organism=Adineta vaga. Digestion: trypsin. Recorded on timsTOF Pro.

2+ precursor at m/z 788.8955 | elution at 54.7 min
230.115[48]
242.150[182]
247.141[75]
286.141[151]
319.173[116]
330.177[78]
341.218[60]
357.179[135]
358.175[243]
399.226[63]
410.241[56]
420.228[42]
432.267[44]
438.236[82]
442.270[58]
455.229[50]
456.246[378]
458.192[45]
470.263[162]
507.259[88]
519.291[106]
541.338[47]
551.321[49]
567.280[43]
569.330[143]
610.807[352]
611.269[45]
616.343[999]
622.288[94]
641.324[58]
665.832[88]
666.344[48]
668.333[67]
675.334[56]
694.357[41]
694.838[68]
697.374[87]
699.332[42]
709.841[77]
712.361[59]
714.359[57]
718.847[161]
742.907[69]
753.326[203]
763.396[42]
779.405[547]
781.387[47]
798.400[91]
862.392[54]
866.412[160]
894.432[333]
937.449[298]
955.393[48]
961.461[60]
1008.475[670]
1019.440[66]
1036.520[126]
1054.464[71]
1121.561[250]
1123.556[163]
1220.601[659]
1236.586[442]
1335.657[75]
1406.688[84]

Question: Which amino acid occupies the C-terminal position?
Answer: Arginine (R)

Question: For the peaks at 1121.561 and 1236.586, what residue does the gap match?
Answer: The residue mass of aspartate (D) is 115.027, which matches the gap of 115.025.

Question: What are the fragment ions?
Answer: 319.17 y3, 519.29 y5, 616.34 y6, 779.41 y7, 894.43 y8, 1008.48 y9, 1121.56 y10, 1236.59 y11, 1335.66 y12, 668.33 y12++, 1406.69 y13, 242.15 b3, 341.22 b4, 456.25 b5, 569.33 b6, 798.40 b8, 961.46 b9, 694.84 y13-H2O++, 438.24 b5-H2O, 551.32 b6-H2O, 666.34 b7-NH3, 541.34 a6, 286.14 internal AVD, 357.18 internal AAVD, 399.23 internal AVDI, 458.19 internal DIND

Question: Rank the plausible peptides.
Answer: VAAVDINDYPSLSGR 90%

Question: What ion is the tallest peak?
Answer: The ion at m/z 616.343 is y6, corresponding to the last 6 residues (PSLSGR), charge 1+.

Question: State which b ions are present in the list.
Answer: b3, b4, b5, b6, b8 and b9.

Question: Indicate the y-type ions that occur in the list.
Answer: y3, y5, y6, y7, y8, y9, y10, y11, y12 and y13.

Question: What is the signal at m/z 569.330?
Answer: The peak at m/z 569.330 is b6: the first 6 residues (VAAVDI), charge 1+.